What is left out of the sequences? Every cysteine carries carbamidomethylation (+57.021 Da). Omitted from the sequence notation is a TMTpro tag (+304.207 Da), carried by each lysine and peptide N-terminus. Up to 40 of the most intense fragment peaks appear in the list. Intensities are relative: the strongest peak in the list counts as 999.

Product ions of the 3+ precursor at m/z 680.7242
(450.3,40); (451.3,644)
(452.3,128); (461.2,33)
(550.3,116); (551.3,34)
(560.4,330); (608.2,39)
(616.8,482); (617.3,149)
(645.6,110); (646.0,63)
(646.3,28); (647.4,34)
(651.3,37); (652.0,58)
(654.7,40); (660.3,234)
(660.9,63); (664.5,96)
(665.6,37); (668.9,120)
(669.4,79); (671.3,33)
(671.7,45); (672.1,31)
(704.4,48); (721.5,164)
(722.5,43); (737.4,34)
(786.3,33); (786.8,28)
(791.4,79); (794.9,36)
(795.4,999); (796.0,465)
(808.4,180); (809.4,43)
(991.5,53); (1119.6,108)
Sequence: IAASDTQQLSGNVK
Estimated confidence: firm
Mods: only the fixed ones; Formula: C75[13C]14H152N20[15N]4O29; Calculated mass: 2039.1508 Da; Error: -0.0 ppm; Cleavages seen: 7 of 13; Source protein: MucB/RseB N-terminal domain-containing protein (KY5_4729, A0A291QE18); Protein positions: 66-79; Measured neutral mass: 2039.151 Da; Order not shown by the fragments: I1-Q7
Ion assignments: 451.3 y1, 452.3 y1 iso1, 550.3 y2, 560.4 b3 or b8^2+, 616.8 b9^2+, 651.3 b10-H2O^2+, 660.3 b10^2+, 664.5 y3, 665.6 y3 iso1, 721.5 y4, 722.5 y4 iso1, 791.4 y5-NH3, 795.4 b13^2+, 808.4 y5, 809.4 y5 iso1, 991.5 b7, 1119.6 b8

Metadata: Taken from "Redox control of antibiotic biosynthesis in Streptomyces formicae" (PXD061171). Material from Streptomyces formicae was analysed. Recorded for this sample: material: whole-cell biomass; medium: SFM agar; time: 5 days growth. Protein cleavage by trypsin. Measured on Orbitrap Eclipse (CID). MS2 resolution: low (0.5 m/z tolerance).